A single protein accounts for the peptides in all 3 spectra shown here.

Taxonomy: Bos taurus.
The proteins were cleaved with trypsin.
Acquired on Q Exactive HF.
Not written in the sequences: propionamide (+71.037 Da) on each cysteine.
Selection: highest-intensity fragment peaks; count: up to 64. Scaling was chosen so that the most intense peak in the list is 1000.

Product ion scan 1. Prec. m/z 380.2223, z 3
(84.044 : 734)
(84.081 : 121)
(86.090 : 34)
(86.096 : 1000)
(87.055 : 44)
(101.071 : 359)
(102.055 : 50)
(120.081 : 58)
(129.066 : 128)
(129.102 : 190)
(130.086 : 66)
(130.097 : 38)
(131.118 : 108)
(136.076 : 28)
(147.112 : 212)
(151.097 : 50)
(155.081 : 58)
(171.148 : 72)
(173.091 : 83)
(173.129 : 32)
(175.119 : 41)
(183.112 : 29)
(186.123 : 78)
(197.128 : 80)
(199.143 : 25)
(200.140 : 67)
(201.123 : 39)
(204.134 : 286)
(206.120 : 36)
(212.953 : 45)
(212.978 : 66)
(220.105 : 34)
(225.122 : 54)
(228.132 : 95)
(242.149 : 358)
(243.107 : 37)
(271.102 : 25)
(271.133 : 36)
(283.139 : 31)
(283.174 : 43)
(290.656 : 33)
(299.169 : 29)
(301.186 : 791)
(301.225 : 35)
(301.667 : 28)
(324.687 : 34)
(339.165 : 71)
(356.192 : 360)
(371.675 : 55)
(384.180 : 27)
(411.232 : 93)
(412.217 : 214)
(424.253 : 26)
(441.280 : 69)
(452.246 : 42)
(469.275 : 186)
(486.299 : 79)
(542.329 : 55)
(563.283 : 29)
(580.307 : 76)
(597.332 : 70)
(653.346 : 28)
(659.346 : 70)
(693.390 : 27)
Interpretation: LQNLQLQPGK
ID confidence: secure
Peaks accounted for:
(84.044 : 734) [imm(Q-NH3)]
(84.081 : 121) [imm(K-NH3)]
(86.090 : 34) [none]
(86.096 : 1000) [imm(L/I)]
(87.055 : 44) [imm(N)]
(101.071 : 359) [imm(Q)]
(102.055 : 50) [none]
(120.081 : 58) [none]
(129.066 : 128) [none]
(129.102 : 190) [y1-H2O]
(130.086 : 66) [y1-NH3]
(130.097 : 38) [none]
(131.118 : 108) [none]
(136.076 : 28) [none]
(147.112 : 212) [y1]
(151.097 : 50) [y3++]
(155.081 : 58) [int PG]
(171.148 : 72) [none]
(173.091 : 83) [none]
(173.129 : 32) [none]
(175.119 : 41) [none]
(183.112 : 29) [none]
(186.123 : 78) [y2-H2O]
(197.128 : 80) [none]
(199.143 : 25) [none]
(200.140 : 67) [int NL-CO]
(201.123 : 39) [none]
(204.134 : 286) [y2]
(206.120 : 36) [none]
(212.953 : 45) [none]
(212.978 : 66) [none]
(220.105 : 34) [none]
(225.122 : 54) [b2-NH3]
(228.132 : 95) [int NL]
(242.149 : 358) [b2]
(243.107 : 37) [int QN]
(271.102 : 25) [none]
(271.133 : 36) [none]
(283.139 : 31) [int QPG]
(283.174 : 43) [y3-H2O]
(290.656 : 33) [none]
(299.169 : 29) [none]
(301.186 : 791) [y3]
(301.225 : 35) [none]
(301.667 : 28) [none]
(324.687 : 34) [none]
(339.165 : 71) [b3-NH3]
(356.192 : 360) [b3]
(371.675 : 55) [none]
(384.180 : 27) [none]
(411.232 : 93) [y4-H2O]
(412.217 : 214) [y4-NH3]
(424.253 : 26) [none]
(441.280 : 69) [a4]
(452.246 : 42) [b4-NH3]
(469.275 : 186) [b4]
(486.299 : 79) [none]
(542.329 : 55) [y5]
(563.283 : 29) [none]
(580.307 : 76) [b5-NH3]
(597.332 : 70) [b5]
(653.346 : 28) [none]
(659.346 : 70) [none]
(693.390 : 27) [b6-NH3]

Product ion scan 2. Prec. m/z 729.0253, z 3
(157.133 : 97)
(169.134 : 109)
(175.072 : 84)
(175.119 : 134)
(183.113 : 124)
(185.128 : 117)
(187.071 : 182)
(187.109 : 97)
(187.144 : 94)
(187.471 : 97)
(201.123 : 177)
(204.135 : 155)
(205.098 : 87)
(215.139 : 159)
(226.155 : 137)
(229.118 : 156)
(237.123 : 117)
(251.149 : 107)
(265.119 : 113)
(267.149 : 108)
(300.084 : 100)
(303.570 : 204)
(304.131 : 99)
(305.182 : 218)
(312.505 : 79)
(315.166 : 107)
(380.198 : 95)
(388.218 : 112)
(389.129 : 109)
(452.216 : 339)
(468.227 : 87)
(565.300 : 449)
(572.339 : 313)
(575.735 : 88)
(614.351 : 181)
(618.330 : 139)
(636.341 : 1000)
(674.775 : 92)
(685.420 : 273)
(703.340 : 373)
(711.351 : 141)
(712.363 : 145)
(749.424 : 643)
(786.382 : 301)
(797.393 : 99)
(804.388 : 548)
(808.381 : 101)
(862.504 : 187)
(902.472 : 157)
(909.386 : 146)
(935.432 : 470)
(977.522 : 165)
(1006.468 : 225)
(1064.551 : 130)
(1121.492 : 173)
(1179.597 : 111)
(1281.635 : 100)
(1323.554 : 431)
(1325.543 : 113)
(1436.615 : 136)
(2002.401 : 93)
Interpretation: KADCTITMADSDLLALM[+15.9949]TGK
ID confidence: secure
Peaks accounted for:
(157.133 : 97) [int LA-CO]
(169.134 : 109) [none]
(175.072 : 84) [none]
(175.119 : 134) [none]
(183.113 : 124) [b2-NH3]
(185.128 : 117) [int LA]
(187.071 : 182) [int AD]
(187.109 : 97) [y2-NH3]
(187.144 : 94) [int TI-CO]
(187.471 : 97) [none]
(201.123 : 177) [int DL-CO]
(204.135 : 155) [y2]
(205.098 : 87) [none]
(215.139 : 159) [int TI]
(226.155 : 137) [none]
(229.118 : 156) [int DL]
(237.123 : 117) [none]
(251.149 : 107) [none]
(265.119 : 113) [none]
(267.149 : 108) [none]
(300.084 : 100) [none]
(303.570 : 204) [none]
(304.131 : 99) [int TMA]
(305.182 : 218) [y3]
(312.505 : 79) [none]
(315.166 : 107) [b3]
(380.198 : 95) [none]
(388.218 : 112) [y4-CH4SO]
(389.129 : 109) [int ADSD]
(452.216 : 339) [y4]
(468.227 : 87) [b8++]
(565.300 : 449) [y5]
(572.339 : 313) [y6-CH4SO]
(575.735 : 88) [none]
(614.351 : 181) [none]
(618.330 : 139) [y6-H2O]
(636.341 : 1000) [y6]
(674.775 : 92) [none]
(685.420 : 273) [y7-CH4SO]
(703.340 : 373) [b6]
(711.351 : 141) [none]
(712.363 : 145) [none]
(749.424 : 643) [y7]
(786.382 : 301) [b7-H2O]
(797.393 : 99) [none]
(804.388 : 548) [b7]
(808.381 : 101) [none]
(862.504 : 187) [y8]
(902.472 : 157) [none]
(909.386 : 146) [none]
(935.432 : 470) [b8]
(977.522 : 165) [y9]
(1006.468 : 225) [b9]
(1064.551 : 130) [y10]
(1121.492 : 173) [b10]
(1179.597 : 111) [y11]
(1281.635 : 100) [none]
(1323.554 : 431) [b12]
(1325.543 : 113) [none]
(1436.615 : 136) [b13]
(2002.401 : 93) [none]

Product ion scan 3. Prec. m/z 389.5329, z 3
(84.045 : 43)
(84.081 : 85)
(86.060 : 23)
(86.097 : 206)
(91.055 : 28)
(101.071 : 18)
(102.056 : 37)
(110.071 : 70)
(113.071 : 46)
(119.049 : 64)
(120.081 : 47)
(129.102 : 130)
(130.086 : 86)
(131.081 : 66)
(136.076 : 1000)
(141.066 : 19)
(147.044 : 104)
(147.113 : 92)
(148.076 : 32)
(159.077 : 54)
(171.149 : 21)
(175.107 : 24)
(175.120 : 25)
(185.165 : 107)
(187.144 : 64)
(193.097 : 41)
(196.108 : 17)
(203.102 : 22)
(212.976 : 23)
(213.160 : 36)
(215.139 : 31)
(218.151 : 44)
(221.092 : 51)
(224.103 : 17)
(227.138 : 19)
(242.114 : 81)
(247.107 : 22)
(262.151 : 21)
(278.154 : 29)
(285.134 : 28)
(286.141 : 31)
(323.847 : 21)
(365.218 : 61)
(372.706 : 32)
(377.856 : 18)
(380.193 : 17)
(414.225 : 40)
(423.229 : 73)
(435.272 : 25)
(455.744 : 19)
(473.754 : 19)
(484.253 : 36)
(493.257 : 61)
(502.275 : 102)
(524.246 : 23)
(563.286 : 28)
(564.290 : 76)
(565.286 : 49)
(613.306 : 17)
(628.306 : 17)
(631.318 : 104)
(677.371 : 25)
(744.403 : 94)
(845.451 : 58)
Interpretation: YGTTLEHFAK
ID confidence: secure
Peaks accounted for:
(84.045 : 43) [imm(E-H2O)]
(84.081 : 85) [imm(K-NH3)]
(86.060 : 23) [none]
(86.097 : 206) [imm(L/I)]
(91.055 : 28) [none]
(101.071 : 18) [none]
(102.056 : 37) [imm(E)]
(110.071 : 70) [imm(H)]
(113.071 : 46) [none]
(119.049 : 64) [none]
(120.081 : 47) [imm(F)]
(129.102 : 130) [y1-H2O]
(130.086 : 86) [y1-NH3]
(131.081 : 66) [int GT-CO]
(136.076 : 1000) [imm(Y)]
(141.066 : 19) [int GT-H2O]
(147.044 : 104) [none]
(147.113 : 92) [y1]
(148.076 : 32) [none]
(159.077 : 54) [int GT]
(171.149 : 21) [none]
(175.107 : 24) [int TT-CO]
(175.120 : 25) [none]
(185.165 : 107) [none]
(187.144 : 64) [int TL-CO]
(193.097 : 41) [a2]
(196.108 : 17) [none]
(203.102 : 22) [int TT]
(212.976 : 23) [none]
(213.160 : 36) [none]
(215.139 : 31) [int TL]
(218.151 : 44) [y2]
(221.092 : 51) [b2]
(224.103 : 17) [none]
(227.138 : 19) [none]
(242.114 : 81) [none]
(247.107 : 22) [none]
(262.151 : 21) [none]
(278.154 : 29) [none]
(285.134 : 28) [int HF]
(286.141 : 31) [none]
(323.847 : 21) [none]
(365.218 : 61) [y3]
(372.706 : 32) [y6++]
(377.856 : 18) [none]
(380.193 : 17) [int LEH]
(414.225 : 40) [y7-H2O++]
(423.229 : 73) [y7++]
(435.272 : 25) [none]
(455.744 : 19) [none]
(473.754 : 19) [y8++]
(484.253 : 36) [none]
(493.257 : 61) [y9-H2O++]
(502.275 : 102) [y4]
(524.246 : 23) [none]
(563.286 : 28) [none]
(564.290 : 76) [none]
(565.286 : 49) [none]
(613.306 : 17) [y5-H2O]
(628.306 : 17) [none]
(631.318 : 104) [y5]
(677.371 : 25) [none]
(744.403 : 94) [y6]
(845.451 : 58) [y7]

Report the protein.
Sterol carrier protein 2 (SCP2, P07857).

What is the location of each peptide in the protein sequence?
YGTTLEHFAK (173-182), KADCTITMADSDLLALMTGK (488-507), LQNLQLQPGK (531-540).

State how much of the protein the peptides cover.
The peptides include 40 of the 543 residues of the protein (7%).